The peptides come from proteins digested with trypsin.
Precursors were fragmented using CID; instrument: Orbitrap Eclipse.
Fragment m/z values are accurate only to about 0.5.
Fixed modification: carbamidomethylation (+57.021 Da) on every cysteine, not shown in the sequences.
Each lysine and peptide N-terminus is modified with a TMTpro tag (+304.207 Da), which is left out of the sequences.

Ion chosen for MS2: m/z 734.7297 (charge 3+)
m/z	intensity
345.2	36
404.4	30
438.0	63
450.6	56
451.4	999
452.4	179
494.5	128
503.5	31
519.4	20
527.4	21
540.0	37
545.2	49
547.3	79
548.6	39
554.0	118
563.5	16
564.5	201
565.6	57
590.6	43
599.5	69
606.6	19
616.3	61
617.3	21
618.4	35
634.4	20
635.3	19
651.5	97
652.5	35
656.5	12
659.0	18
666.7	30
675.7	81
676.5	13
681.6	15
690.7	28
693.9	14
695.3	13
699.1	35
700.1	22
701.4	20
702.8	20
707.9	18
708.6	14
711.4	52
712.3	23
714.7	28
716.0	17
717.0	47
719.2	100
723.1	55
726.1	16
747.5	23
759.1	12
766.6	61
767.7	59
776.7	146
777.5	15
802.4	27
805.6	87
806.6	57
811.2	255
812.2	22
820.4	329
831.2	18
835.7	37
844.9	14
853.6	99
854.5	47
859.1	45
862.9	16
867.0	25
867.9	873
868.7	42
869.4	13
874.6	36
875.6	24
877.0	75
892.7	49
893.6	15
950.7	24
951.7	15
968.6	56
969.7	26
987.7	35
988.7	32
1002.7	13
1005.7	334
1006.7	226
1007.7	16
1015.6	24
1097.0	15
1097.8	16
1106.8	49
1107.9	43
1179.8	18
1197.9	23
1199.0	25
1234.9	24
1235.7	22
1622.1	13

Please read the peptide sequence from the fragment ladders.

Since the precursor at m/z 734.7297 has charge 3+, its neutral mass is 2201.167 Da.

y ions read from the C-terminal end; the starting point is water plus a proton (19.018):
y1 451.4: +432.4 = K(+304.21)
y2 564.5: +113.1 = L/I
y3 651.5: +87.0 = S
y4 766.6: +115.1 = D
y5 853.6: +87.0 = S
y6 968.6: +115.0 = D
y8 1197.9: +229.3 = a gap that may be D + N, or Q + T (this step gives no order)
Gap from the last y ion to MH+: 1004.3 = residues left unassigned

b series read N-terminus first; origin at a proton (1.007):
b1 404.4: +403.4 = V with the terminal +304.21
b? 805.6: +401.2 = residues left unassigned
b? 892.7: +87.1 = S
b? 1005.7: +113.0 = L/I
b? 1106.8: +101.1 = T
b? 1234.9: +128.1 = Q

Result: V[gap 401.2]SLTQDSDSLK, incomplete where a mass is shown. Each L may be isoleucine.

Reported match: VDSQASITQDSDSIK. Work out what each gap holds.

DSQA weighs 401.155, for the gap of 401.2.
Peptide mass: 2201.167 Da (calculated).

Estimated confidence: 99%
Labelled peaks:
451.4	y(1)
867.9	b(14)-H2O++
1005.7	b(7)
820.4	b(13)++
811.2	b(13)-H2O++
1006.7	b(7) isotope
564.5	y(2)
452.4	y(1) isotope
776.7	b(12)++
494.5	b(7)-H2O++
554.0	b(8)++
719.2	b(11)++
853.6	y(5)
651.5	y(3)
805.6	b(5)
675.7	b(10)++
599.5	y(8)++
766.6	y(4)
806.6	b(5) isotope
565.6	y(2) isotope
968.6	y(6)
1106.8	b(8)
892.7	b(6)
854.5	y(5) isotope
1107.9	b(8) isotope
835.7	y(5)-H2O
874.6	b(6)-H2O
652.5	y(3) isotope
987.7	b(7)-H2O
503.5	b(7)++
404.4	b(1)
969.7	y(6) isotope
1234.9	b(9)
950.7	y(6)-H2O
1197.9	y(8)
1235.7	b(9) isotope
893.6	b(6) isotope
951.7	y(6)-H2O isotope